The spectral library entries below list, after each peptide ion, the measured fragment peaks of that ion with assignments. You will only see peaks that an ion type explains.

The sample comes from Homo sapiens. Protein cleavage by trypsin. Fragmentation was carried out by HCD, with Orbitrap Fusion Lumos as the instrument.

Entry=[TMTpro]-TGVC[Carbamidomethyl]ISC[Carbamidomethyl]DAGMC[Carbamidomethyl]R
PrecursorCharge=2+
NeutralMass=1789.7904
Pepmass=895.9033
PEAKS
175.119:130 y(1),
305.214:59 whole tag,
318.123:103 y(2)-NH3,
406.262:144 b(1),
463.284:87 b(2),
523.211:63 y(4),
534.358:60 a(3),
562.352:144 b(3),
594.249:999 y(5),
722.383:159 b(4),
835.468:112 b(5),
886.898:78 parent-H2O(2+),
922.500:68 b(6),
956.338:158 y(8),
1069.422:84 y(9),
1197.557:210 b(8),
1229.455:185 y(10),
1325.616:52 b(10),
1328.524:52 y(11),
1385.544:220 y(12)
Est. probability: 0.99

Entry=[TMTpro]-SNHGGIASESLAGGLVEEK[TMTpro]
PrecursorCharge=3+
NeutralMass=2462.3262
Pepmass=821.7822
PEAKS
110.071:104 H immonium,
305.214:115 whole tag,
322.178:97 b(3)(2+),
350.689:129 b(4)(2+),
379.199:567 b(5)(2+),
435.741:518 b(6)(2+),
451.320:498 y(1),
471.260:537 b(7)(2+),
505.771:225 b(8)-H2O(2+),
506.291:60 b(2),
514.776:207 b(8)(2+),
562.353:71 y(2)-H2O,
570.292:278 b(9)-H2O(2+),
579.297:449 b(9)(2+),
580.363:314 y(2),
613.808:999 b(10)-H2O(2+),
622.813:938 b(10)(2+),
643.349:157 b(3),
670.350:550 b(11)-H2O(2+),
679.355:208 b(11)(2+),
691.394:97 y(3)-H2O,
700.370:106 b(4),
705.870:69 b(12)-H2O(2+),
709.406:670 y(3),
714.874:313 b(12)(2+),
743.384:163 b(13)(2+),
757.391:97 b(5),
771.896:475 b(14)(2+),
808.474:479 y(4),
842.480:63 a(6),
870.477:178 b(6),
921.557:91 y(5),
941.513:133 b(7),
978.579:157 y(6),
1035.601:543 y(7),
1157.588:76 b(9),
1219.725:60 y(9),
1244.622:62 b(10),
1306.756:73 y(10)
Est. probability: 0.99

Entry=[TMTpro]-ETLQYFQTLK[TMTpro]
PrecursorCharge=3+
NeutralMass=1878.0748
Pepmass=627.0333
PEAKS
120.081:433 F immonium,
136.076:521 Y immonium,
242.150:22 internal LQ,
276.134:79 internal FQ,
283.144:110 internal YF-CO,
305.214:41 whole tag,
311.139:33 internal YF,
359.171:62 internal FQT-H2O,
377.182:33 internal FQT,
388.254:53 y(4)-H2O(2+),
434.257:105 b(1),
439.197:29 internal QYF,
451.320:692 y(1),
517.294:89 b(2)-H2O,
535.305:341 b(2),
564.404:428 y(2),
620.394:51 a(3),
630.379:44 b(3)-H2O,
647.441:32 y(3)-H2O,
648.389:383 b(3),
665.452:366 y(3),
748.452:71 a(4),
775.500:50 y(4)-H2O,
776.447:999 b(4),
793.510:136 y(4),
911.515:111 a(5),
922.485:46 b(5)-NH3,
922.565:21 y(5)-H2O,
939.510:440 b(5),
940.580:70 y(5),
1058.585:34 a(6),
1086.578:113 b(6),
1297.677:21 b(8)-H2O
Est. probability: 0.99